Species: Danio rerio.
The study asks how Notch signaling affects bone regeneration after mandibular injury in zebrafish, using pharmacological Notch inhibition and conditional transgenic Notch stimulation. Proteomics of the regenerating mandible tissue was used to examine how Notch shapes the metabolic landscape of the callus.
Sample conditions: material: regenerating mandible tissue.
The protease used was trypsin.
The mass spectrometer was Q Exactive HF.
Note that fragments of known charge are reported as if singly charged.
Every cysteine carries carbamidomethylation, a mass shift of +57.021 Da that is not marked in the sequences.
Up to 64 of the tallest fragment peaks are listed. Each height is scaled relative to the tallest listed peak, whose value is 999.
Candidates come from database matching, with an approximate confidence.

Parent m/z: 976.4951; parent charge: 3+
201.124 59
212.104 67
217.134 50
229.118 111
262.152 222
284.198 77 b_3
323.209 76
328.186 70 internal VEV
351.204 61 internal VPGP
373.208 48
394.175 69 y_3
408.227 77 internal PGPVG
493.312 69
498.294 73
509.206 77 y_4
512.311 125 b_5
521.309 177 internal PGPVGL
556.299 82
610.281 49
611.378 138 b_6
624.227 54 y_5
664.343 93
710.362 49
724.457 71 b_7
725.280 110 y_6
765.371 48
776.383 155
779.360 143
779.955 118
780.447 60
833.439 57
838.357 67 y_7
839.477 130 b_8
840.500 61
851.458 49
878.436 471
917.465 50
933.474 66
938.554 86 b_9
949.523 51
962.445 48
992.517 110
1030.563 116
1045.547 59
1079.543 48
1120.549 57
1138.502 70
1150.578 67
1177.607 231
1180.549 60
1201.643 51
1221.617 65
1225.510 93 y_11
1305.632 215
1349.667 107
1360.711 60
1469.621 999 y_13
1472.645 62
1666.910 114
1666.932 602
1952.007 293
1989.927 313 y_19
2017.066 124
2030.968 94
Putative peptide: AVIVEVLDVPGPVGLPFSGENLTN(deam)DSCK, probability 0.90
Modified residues: deamidation on N24
Molecular formula: C129H207N31O44S
Error: +0.0 ppm
Explained intensity: 36%
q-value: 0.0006
Stretches of unproven order: A1-I3, V4-E5, P10-L15, P16-F17, S18-N21, S26-K28